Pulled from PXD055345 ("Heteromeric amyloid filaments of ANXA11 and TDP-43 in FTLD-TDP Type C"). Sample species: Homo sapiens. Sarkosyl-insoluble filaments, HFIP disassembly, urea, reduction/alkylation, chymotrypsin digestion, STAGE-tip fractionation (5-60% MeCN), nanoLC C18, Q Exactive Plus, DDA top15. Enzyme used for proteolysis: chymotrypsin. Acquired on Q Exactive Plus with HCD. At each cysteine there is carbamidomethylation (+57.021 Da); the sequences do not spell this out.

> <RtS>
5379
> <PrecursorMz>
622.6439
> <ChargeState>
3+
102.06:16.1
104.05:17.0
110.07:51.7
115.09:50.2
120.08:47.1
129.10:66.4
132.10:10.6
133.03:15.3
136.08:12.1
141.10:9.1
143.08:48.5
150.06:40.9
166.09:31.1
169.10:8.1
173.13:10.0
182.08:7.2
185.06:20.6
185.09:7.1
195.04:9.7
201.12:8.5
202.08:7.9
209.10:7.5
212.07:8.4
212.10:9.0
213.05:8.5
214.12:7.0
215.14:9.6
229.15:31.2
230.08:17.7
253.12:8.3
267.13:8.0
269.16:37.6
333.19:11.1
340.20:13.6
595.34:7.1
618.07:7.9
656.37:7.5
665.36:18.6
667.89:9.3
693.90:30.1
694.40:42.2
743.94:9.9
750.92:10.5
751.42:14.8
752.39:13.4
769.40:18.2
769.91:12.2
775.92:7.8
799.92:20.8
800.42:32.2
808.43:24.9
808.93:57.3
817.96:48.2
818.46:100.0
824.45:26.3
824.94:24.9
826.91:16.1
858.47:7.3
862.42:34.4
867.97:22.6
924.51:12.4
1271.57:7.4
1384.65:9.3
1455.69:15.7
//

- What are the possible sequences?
  #1 AAADNCLRELSPDIAHL	0.99

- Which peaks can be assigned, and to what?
  * 132.10 = y1
* 269.16 = y2
* 340.20 = y3
* 665.36 = y6
* 333.19 = y6++
* 752.39 = y7
* 769.40 = y13++
* 826.91 = y14++
* 862.42 = y15++
* 143.08 = b2
* 214.12 = b3
* 115.09 = a2
* 102.06 = imm(E)
* 110.07 = imm(H)

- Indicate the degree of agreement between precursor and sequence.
  The m/z should be 622.6440 in theory, so the error is -0.1 ppm.

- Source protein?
  Leucine-rich repeat-containing protein 47 (LRRC47, Q8N1G4), residues 185 to 201.